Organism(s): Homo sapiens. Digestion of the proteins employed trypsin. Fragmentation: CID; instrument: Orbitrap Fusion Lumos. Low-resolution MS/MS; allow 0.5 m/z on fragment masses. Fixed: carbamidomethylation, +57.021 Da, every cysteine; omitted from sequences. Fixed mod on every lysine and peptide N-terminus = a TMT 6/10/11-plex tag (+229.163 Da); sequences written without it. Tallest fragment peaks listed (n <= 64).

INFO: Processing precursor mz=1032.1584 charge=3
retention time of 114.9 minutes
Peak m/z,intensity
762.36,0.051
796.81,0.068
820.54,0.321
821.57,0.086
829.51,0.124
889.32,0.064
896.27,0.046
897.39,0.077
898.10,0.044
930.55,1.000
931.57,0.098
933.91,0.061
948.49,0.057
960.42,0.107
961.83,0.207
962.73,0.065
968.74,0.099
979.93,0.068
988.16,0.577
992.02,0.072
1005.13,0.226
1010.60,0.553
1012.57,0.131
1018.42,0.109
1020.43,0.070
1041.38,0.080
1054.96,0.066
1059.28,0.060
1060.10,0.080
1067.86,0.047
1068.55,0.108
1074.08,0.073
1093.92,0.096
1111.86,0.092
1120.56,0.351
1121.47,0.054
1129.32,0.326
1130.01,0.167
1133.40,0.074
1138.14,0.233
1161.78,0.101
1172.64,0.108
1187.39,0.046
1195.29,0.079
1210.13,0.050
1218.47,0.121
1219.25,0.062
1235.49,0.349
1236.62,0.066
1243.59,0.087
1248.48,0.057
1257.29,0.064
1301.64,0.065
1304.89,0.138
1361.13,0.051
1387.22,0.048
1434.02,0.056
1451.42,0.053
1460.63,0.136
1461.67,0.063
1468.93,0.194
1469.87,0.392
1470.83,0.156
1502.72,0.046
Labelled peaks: 829.51 y6 | 960.42 y7 +M | 1172.64 y9 +LV | 1301.64 y10 +E | 1502.72 y12 +SN | 930.55 y13^2 +K | 988.16 y14^2 +D | 1074.08 y16^2 +GD | 1138.14 y17^2 +Q | 1304.89 y20^2 +SMD | 1361.13 y21^2 +L | 820.54 b6 | 948.49 b7 +Q | 1120.56 b9 +GD | 1235.49 b10 +D | 961.83 b14^2 | 1018.42 b15^2 +L | 1257.29 b19^2 | 1387.22 b21^2 +PY | 1460.63 b22^2 +F | 1218.47 b10-NH3 | 821.57 b6 M+1 | 1121.47 b9 M+1 | 1236.62 b10 M+1
Candidates, best first:
- GSLSMDQGDDKSNELVMSCPYFR (confidence 0.99)
PTMs: only the fixed ones
Monoisotopic mass: 3093.4611 Da
Share of listed intensity explained: 51%
Backbone bonds with an ion: 15 of 22
Protein match: Signal-induced proliferation-associated 1-like protein 1 (SIPA1L1, O43166)
Position in protein: 396-418
Observed mass: 3093.453 Da
Stretches of unproven order: G1-S2, S4-D6, G8-D9, S12-N13, S18-C19, P20-Y21